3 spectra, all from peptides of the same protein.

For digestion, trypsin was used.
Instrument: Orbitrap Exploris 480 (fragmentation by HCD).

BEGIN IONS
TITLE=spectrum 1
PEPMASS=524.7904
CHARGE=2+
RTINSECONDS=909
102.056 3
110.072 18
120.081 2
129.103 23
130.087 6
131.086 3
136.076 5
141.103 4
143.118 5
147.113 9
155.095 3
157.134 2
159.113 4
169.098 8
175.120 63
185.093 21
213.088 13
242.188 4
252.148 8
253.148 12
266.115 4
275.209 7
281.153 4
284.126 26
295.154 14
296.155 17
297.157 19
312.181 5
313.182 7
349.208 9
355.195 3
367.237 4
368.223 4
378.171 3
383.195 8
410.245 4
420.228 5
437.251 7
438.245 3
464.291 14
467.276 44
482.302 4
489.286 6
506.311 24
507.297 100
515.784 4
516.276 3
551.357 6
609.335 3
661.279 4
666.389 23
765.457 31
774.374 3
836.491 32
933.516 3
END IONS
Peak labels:
147.113 y1 +K
275.209 y2 +K
551.357 y4 +YL
666.389 y5 +D
765.457 y6 +V
836.491 y7 +A
467.276 y8++ +P
213.088 b2 +DP
284.126 b3 +A
383.195 b4 +V
661.279 b6 +DY
774.374 b7 +L
129.103 y1-H2O
130.087 y1-NH3
266.115 b3-H2O
185.093 a2
515.784 prec-H2O++
516.276 prec-NH3++
378.171 int VDY
136.076 Y immonium
Interpretation: DPAVDYLKK
Match confidence: secure, 99%

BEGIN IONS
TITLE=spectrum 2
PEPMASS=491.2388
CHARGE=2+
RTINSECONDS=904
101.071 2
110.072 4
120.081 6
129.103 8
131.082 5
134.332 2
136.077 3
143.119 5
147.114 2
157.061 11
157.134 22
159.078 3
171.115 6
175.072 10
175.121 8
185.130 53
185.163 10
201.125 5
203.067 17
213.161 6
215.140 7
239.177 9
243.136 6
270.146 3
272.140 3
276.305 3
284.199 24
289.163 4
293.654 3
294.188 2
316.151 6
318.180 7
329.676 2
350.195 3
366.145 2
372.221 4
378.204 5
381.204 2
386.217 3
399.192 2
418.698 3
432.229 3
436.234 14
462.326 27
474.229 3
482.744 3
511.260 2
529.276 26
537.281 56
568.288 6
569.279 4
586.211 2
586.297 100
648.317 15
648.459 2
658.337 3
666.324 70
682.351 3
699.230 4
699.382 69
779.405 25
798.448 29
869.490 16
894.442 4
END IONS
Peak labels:
175.121 y1 +R
289.163 y2 +N
436.234 y3 +F
537.281 y4 +T
666.324 y5 +E
779.405 y6 +I
894.442 y7 +D
203.067 b2 +SD
316.151 b3 +I
272.140 y2-NH3
648.317 y5-H2O
381.204 y6-H2O++
175.072 a2
120.081 F immonium
Interpretation: SDIETFNR
Match confidence: secure, 99%
Probably mixed in: LAVLGPNGGGK, charge 2, m/z 491.79; its peaks: y1 147.114, b2 185.130, b3 284.199, y4 318.180, y6 529.276, y7 586.297, y8 699.382, y9 798.448, y10 869.490

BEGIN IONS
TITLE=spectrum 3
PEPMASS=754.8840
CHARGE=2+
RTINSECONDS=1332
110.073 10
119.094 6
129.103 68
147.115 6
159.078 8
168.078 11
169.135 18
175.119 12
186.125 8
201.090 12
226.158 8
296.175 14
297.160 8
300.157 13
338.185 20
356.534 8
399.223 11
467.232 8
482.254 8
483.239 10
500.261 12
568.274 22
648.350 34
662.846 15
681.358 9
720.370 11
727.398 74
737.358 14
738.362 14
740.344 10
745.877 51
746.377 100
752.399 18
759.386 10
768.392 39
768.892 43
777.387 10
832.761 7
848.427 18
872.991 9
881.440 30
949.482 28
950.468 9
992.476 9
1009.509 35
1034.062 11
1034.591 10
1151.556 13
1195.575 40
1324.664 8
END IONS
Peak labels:
175.119 y1 +R
338.185 y2 +Y
467.232 y3 +E
568.274 y4 +T
681.358 y5 +I
752.399 y6 +A
881.440 y7 +E
1009.509 y8 +Q
1195.575 y9 +W
500.261 b4
992.476 y8-NH3
168.078 b2-H2O
296.175 b3-H2O
297.160 b3-NH3
482.254 b4-H2O
483.239 b4-NH3
740.344 b6-NH3
745.877 prec-H2O++
746.377 prec-NH3++
186.125 int GK
201.090 int EA
Interpretation: QGKWQEAITEYR
Match confidence: secure, 99%

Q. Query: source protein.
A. Response regulatory domain-containing protein (C3Y92_11770, A0A4P6HL47, Solidesulfovibrio carbinolicus).

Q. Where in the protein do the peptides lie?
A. SDIETFNR (326-333), QGKWQEAITEYR (341-352), DPAVDYLKK (417-425).

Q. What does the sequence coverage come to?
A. 29 of 447 residues covered (6%).